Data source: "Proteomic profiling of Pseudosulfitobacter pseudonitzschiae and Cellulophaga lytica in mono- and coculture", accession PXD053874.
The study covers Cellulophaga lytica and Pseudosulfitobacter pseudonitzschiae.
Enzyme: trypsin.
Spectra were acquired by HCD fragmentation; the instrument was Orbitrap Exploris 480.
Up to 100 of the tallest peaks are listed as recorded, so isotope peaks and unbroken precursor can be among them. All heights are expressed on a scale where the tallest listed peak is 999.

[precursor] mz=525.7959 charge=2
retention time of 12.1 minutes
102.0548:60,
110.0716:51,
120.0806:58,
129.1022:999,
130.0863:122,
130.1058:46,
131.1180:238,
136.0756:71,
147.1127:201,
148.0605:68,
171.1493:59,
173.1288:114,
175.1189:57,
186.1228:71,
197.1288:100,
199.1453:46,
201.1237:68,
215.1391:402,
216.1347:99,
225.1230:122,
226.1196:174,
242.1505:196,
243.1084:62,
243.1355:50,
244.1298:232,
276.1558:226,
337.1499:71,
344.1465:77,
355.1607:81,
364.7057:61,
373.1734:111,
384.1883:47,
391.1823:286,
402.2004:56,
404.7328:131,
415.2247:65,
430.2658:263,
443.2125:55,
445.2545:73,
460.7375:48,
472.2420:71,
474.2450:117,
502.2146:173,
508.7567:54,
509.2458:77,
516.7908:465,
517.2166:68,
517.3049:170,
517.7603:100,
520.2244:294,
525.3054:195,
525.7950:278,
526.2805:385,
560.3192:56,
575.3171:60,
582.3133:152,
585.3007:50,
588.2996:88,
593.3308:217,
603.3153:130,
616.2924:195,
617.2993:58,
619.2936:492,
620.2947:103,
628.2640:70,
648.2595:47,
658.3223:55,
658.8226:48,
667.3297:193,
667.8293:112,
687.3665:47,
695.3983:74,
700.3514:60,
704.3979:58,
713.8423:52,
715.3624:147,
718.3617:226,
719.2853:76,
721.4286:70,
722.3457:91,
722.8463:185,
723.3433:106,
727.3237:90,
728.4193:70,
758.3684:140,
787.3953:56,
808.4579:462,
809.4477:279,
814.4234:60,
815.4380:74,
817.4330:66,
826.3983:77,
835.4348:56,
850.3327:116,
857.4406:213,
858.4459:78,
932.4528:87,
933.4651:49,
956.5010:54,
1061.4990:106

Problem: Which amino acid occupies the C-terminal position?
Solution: Lysine (K).

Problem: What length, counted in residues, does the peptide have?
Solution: Its length is 9 residues.

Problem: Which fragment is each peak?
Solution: 147.1127 = y1; 430.2658 = y4; 593.3308 = y5; 721.4286 = y6; 808.4579 = y7; 404.7328 = y7 2+; 243.1355 = b2; 129.1022 = y1-H2O; 130.0863 = y1-NH3; 575.3171 = y5-H2O; 704.3979 = y6-NH3; 225.1230 = b2-H2O; 603.3153 = b5-H2O; 787.3953 = b7-H2O; 102.0548 = a1; 215.1391 = a2; 516.7908 = parent-H2O 2+; 525.7950 = parent 2+; 136.0756 = immonium Y; 130.1058 = y1-H2O 13C

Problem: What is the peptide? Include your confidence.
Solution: EISKYPSVK - secure

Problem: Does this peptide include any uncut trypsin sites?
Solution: 1; cleavage was missed after K4.

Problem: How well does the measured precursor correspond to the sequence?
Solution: The calculated m/z is 525.7951, so the error is +1.5 ppm.

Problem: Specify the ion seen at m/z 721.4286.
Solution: m/z 721.4286: y6, the last 6 residues (KYPSVK), charge 1+.